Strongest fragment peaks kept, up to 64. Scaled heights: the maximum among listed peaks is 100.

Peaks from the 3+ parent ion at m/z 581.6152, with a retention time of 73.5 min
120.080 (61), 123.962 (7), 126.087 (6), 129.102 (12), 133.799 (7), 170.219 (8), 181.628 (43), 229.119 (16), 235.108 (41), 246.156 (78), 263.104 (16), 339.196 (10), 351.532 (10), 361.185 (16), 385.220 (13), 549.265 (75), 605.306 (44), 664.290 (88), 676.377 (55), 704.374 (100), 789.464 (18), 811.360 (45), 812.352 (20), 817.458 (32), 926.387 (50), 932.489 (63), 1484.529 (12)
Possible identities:
1. LRDYGVLDFDSTDAR | firm, 99%
Mods: none
Elemental formula: C75H115N21O27
Calculated mass: 1741.8271 Da
Explained intensity: 86%
Bond coverage: 9 of 14
Observed mass: 1741.824 Da
Annotation:
120.080 → immonium F
229.119 → LD internal
235.108 → DF-CO internal
246.156 → y2
263.104 → DF internal
361.185 → y3
385.220 → b3
549.265 → y5
605.306 → b5
664.290 → y6
676.377 → a6
704.374 → b6
789.464 → a7
811.360 → y7
817.458 → b7
926.387 → y8
932.489 → b8

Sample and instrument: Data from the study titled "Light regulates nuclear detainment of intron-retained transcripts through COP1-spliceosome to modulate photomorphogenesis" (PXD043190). The sample analysed here came from Arabidopsis thaliana. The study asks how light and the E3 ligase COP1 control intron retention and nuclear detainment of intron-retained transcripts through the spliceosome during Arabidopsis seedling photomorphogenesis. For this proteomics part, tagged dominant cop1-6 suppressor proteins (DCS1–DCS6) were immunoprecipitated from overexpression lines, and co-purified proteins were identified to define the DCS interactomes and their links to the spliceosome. Conditions of this sample: genotype: DCS3 overexpression (HA tag); treatment: immunoprecipitation bait DCS3 (HA tag). The proteins underwent trypsin digestion. Spectra were recorded on Orbitrap Fusion using HCD fragmentation.